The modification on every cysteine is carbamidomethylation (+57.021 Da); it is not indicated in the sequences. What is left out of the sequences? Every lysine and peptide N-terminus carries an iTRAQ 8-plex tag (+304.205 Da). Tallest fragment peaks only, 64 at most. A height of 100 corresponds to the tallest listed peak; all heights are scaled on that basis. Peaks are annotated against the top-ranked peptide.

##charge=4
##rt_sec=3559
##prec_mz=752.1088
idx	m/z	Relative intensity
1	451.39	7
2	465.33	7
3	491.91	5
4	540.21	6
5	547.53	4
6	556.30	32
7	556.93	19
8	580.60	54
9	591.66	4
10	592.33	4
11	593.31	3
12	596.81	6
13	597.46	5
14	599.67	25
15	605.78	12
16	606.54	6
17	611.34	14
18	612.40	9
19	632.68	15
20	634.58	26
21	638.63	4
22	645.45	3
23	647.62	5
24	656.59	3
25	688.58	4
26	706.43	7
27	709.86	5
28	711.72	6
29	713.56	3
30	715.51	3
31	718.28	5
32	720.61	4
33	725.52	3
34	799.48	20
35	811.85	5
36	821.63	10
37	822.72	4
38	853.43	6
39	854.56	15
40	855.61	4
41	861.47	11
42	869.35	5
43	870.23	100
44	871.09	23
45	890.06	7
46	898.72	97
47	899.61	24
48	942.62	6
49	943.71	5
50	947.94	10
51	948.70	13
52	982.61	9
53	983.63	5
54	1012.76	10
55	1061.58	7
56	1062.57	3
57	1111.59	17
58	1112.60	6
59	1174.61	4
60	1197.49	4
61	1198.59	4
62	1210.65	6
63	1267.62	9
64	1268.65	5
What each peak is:
- y1 +K, 451.39
- y2 +C, 611.34
- y10(2+), 821.63
- y11(2+) +P, 870.23
- y11(3+), 580.60
- y12(2+) +G, 898.72
- y12(3+), 599.67
- y13(2+) +V, 947.94
- y13(3+), 632.68
- y14(2+) +E, 1012.76
- b1 +C, 465.33
- b4 +FEL, 854.56
- b5 +Q, 982.61
- b6 +E, 1111.59
- b6(2+), 556.30
- b7 +V, 1210.65
- b8 +G, 1267.62
- b8(2+), 634.58
- b4 M+1, 855.61
- b5 M+1, 983.63
- b6 M+1, 1112.60
- b8 M+1, 1268.65
Matches:
1. CFELQEVGPPDCRCDNLCK (very strong)
Calculated mass: 3004.4125 Da | Mass error: -2.1 ppm | Matched intensity: 62% | Backbone bonds with an ion: 9 of 18 | Precursor neutral mass: 3004.406 Da | Order taken from the database: F2-L4, P10-L17

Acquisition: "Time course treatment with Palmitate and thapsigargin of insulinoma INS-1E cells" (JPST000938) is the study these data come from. Sample origin: Rattus rattus. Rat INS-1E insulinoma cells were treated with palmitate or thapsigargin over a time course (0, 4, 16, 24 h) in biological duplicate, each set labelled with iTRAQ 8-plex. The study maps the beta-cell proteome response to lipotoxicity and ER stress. Sample conditions: material: INS-1E insulinoma cells; strain: INS-1E. Digestion protease: trypsin. Mass spectrometer: LTQ Orbitrap Velos. Fragmentation method: CID. Low-resolution MS/MS; allow 0.5 m/z on fragment masses.